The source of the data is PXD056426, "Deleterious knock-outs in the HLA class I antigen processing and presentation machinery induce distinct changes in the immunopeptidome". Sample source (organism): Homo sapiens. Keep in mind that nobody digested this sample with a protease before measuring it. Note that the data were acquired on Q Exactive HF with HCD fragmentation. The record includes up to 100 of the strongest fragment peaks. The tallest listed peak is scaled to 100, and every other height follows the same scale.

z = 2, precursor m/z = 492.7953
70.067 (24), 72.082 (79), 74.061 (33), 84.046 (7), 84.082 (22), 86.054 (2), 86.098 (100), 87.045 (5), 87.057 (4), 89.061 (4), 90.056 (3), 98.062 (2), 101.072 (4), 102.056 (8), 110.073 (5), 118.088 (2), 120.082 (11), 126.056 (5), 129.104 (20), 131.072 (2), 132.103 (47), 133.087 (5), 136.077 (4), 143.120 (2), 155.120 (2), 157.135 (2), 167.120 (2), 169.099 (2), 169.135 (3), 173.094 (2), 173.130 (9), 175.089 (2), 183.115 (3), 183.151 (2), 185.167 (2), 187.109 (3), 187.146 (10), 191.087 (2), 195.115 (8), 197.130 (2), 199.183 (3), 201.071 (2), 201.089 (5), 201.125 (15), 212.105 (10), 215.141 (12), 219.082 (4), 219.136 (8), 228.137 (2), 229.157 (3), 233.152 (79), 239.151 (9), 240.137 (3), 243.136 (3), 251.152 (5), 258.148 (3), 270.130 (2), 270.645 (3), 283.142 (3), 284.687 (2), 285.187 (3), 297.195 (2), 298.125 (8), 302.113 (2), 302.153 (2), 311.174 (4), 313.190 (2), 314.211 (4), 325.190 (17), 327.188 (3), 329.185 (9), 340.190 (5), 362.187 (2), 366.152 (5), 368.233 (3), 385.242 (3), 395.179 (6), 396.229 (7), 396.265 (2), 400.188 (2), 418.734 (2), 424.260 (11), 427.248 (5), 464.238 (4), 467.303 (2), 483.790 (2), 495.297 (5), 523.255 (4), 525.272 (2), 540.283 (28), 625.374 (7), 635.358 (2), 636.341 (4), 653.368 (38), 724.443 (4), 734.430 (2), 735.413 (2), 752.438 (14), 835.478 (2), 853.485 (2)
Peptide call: KEAPNIVTL, near certain
Formula: C44H77N11O14
Calculated mass: 983.5651 Da
Matched intensity: 75%
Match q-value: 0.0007
Stretches of unproven order: K1-E2, P4-N5
Matched peaks: 132.103 (y1+), 233.152 (y2+), 258.148 (b2+), 329.185 (b3+), 540.283 (b5+), 270.645 (b5++), 653.368 (b6+), 327.188 (b6++), 752.438 (b7+), 853.485 (b8+), 427.248 (b8++), 215.141 (y2-H2O+), 314.211 (y3-H2O+), 240.137 (b2-H2O+), 311.174 (b3-H2O+), 523.255 (b5-NH3+), 635.358 (b6-H2O+), 636.341 (b6-NH3+), 734.430 (b7-H2O+), 735.413 (b7-NH3+), 835.478 (b8-H2O+), 418.734 (b8-NH3++), 625.374 (a6+), 724.443 (a7+), 483.790 (precursor-H2O++), 169.099 (int. AP), 173.094 (int. EA-CO), 173.130 (int. VT-CO), 183.115 (int. VT-H2O), 201.089 (int. EA), 201.125 (int. VT), 212.105 (int. PN), 228.137 (int. NI), 283.142 (int. APN), 325.190 (int. PNI), 396.229 (int. APNI), 424.260 (int. PNIV), 70.067 (imm P), 72.082 (imm V), 74.061 (imm T), 84.046 (imm E-H2O), 84.082 (imm K-NH3), 86.098 (imm L/I), 87.057 (imm N), 102.056 (imm E)